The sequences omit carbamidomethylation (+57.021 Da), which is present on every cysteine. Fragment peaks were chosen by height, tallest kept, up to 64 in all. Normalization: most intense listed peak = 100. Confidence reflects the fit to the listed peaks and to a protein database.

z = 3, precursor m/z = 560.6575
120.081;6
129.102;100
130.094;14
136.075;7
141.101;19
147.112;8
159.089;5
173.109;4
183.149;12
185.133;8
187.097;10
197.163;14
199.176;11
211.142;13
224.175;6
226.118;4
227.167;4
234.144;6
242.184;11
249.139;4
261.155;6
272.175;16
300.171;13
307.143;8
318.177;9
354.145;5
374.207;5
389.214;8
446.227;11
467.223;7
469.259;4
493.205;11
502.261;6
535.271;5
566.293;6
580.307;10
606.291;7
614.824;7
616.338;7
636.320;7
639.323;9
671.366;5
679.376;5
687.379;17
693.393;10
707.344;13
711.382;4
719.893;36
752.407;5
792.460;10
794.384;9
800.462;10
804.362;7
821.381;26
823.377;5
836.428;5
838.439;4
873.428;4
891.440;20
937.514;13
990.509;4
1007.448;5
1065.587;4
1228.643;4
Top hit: KIPLYQHIANIAGNK
Match confidence: tentative, 50%
Alternatives: KIPLYQHIANLAGNK, tentative, 50%
The I/L forms fit the peaks equally well.
Precursor neutral mass: 1678.951 Da
Identified fragments for the first candidate:
| m/z | ion |
|---|---|
| 129.10 | y1-H2O |
| 136.08 | Y immonium |
| 147.11 | y1 |
| 224.18 | b2-H2O |
| 242.18 | b2 |
| 261.16 | y2 |
| 318.18 | y3 |
| 374.21 | int(PLY) |
| 389.21 | y4 |
| 469.26 | y9++ |
| 614.82 | y11++ |
| 616.34 | y6 |
| 639.32 | int(PLYQH) |
| 671.37 | y12++ |
| 687.38 | y7 |
| 711.38 | y13-NH3++ |
| 719.89 | y13++ |
| 752.41 | int(PLYQHI) |
| 800.46 | y8 |
| 937.51 | y9 |
| 1065.59 | y10 |
| 1228.64 | y11 |
Further peaks fit a co-eluting peptide: LLDTHLVPSATTAESK (3+), giving y2 234.14, y5 535.27, b5 580.31, y6 636.32, b6 693.39, b7 792.46, y8 794.38, y9 891.44, y10 990.51

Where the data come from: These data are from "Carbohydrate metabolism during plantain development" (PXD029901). The sample originates from Musa AAB Group. Fruit pulp proteomes of two plantain banana cultivars were followed from bunch emergence to maturity to study starch and sugar synthesis and breakdown. Five plants per cultivar were sampled repeatedly, one fruit per plant, at successive weeks after bunch emergence (6 to 12 weeks analysed by proteomics), combined with metabolite quantification and flux modelling. Proteins were digested with trypsin. MS used: Q Exactive.